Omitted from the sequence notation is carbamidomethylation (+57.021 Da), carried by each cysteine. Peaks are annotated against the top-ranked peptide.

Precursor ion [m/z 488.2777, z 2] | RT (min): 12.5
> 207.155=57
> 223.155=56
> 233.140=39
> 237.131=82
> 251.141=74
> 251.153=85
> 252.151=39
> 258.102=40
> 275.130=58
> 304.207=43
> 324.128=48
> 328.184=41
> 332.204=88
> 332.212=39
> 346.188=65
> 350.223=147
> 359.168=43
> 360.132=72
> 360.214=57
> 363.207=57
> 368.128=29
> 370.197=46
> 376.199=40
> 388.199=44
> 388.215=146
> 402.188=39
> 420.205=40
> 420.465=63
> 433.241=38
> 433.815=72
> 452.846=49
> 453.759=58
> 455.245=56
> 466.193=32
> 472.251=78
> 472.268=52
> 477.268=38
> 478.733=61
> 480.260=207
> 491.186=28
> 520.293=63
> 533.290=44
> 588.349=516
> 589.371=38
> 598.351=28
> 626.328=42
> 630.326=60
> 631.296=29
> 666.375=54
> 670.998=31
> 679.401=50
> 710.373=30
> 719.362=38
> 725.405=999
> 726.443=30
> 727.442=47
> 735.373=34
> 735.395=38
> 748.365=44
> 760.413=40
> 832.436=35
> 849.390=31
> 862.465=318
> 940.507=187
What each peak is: 376.199 is y4, 588.349 is y6 +VI, 725.405 is y7 +H, 363.207 is y7++, 862.465 is y8 +H, 251.153 is b2 +LH, 388.215 is b3 +H, 359.168 is y4-NH3, 472.251 is y5-NH3, 233.140 is b2-H2O, 370.197 is b3-H2O, 223.155 is a2, 360.214 is a3, 350.223 is internal HVI
Peptide matches:
  LHHVIGSGR (98%)
PTMs: none
Molecular formula: C42H70N16O11
Intensity explained: 50%
Cleavages seen: 4 of 8
From protein: RNA-binding protein ProXp-ala (CCNA_00110, A0A0H3C2S2)
Protein positions: 72-80
Protein's organism: Caulobacter vibrioides
Residues whose order the peaks leave open: V4-I5, G6-R9

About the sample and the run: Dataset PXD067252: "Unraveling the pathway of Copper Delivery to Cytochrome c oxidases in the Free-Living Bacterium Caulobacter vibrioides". Sample: Caulobacter vibrioides NA1000. Proteolysis was carried out with trypsin. Recorded on timsTOF Pro.